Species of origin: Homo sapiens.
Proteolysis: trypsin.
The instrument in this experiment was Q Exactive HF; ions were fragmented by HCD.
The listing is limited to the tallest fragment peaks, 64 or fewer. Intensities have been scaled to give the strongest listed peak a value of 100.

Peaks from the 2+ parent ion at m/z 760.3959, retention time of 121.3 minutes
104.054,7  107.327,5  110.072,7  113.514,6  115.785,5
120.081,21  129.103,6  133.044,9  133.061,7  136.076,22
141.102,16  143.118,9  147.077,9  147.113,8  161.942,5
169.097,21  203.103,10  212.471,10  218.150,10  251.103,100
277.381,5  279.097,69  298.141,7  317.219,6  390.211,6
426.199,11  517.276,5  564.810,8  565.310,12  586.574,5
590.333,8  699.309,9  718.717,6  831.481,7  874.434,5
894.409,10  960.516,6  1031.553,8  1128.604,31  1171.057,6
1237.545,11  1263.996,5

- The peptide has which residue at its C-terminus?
  Residue: lysine (K).

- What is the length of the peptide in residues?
  Length: 13 residues.

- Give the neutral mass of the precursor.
  1518.777 Da, i.e. (m/z − 1.00728) × 2.

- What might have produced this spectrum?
  DYLPAEQLC[Carbamidomethyl]IVAK
Posterior probability: 0.99
Competing matches: none

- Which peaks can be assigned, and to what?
  129.103 = y1-H2O+ | 133.044 = C(cam) immonium | 136.076 = Y immonium | 141.102 = PA-CO internal | 147.113 = y1+ | 169.097 = PA internal | 218.150 = y2+ | 251.103 = a2+ | 279.097 = b2+ | 298.141 = PAE internal | 317.219 = y3+ | 426.199 = PAEQ internal | 564.810 = y10++ | 590.333 = y5+ | 699.309 = PAEQLC[Carbamidomethyl] internal | 831.481 = y7+ | 960.516 = y8+ | 1031.553 = y9+ | 1128.604 = y10+